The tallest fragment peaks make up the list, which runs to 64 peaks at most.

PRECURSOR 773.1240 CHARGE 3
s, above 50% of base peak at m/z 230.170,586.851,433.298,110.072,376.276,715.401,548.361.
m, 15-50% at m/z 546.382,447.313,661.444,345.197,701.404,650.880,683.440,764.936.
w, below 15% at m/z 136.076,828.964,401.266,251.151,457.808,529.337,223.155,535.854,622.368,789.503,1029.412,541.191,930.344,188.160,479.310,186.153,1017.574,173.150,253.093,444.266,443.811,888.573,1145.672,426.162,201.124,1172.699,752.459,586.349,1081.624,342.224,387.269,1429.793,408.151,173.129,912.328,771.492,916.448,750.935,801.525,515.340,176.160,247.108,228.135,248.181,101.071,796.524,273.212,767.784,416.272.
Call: [TMT6plex]-DVK[TMT6plex]LE[Methyl]DAGEVQLTAK[TMT6plex]
Confidence in the match: 85%
Competing matches: nothing close
PTMs: a TMT 6/10/11-plex tag on the N-terminus, a TMT 6/10/11-plex tag on K3, methylation on E5 and a TMT 6/10/11-plex tag on K15 | Elemental formula: C94[13C]12H180N21[15N]3O32 | Theoretical neutral mass: 2316.3509 Da | Error: -0.3 ppm | Share of listed intensity explained: 57% | Source protein: Titin (Ttn, A2ASS6) | Organism: Mus musculus | Observed mass: 2316.350 Da
Assigned peaks:
230.170  whole tag
586.851  b6²⁺
376.276  y1
715.401  b9²⁺
548.361  y3
447.313  y2
661.444  y4
345.197  b1
650.880  b8²⁺
764.936  b10²⁺
828.964  b11²⁺
401.266  b3²⁺
457.808  b4²⁺
529.337  b5²⁺
622.368  b7²⁺
789.503  y5
444.266  b2
888.573  y6
1145.672  y9
1172.699  b6
1429.793  b9
771.492  y5-H2O
801.525  b3
228.135  VQ internal
101.071  imm. Q
416.272  a2

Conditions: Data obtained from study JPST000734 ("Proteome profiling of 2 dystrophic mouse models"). This sample is of Mus musculus origin. Digestion was done with trypsin. Instrument: Q Exactive (fragmentation by HCD).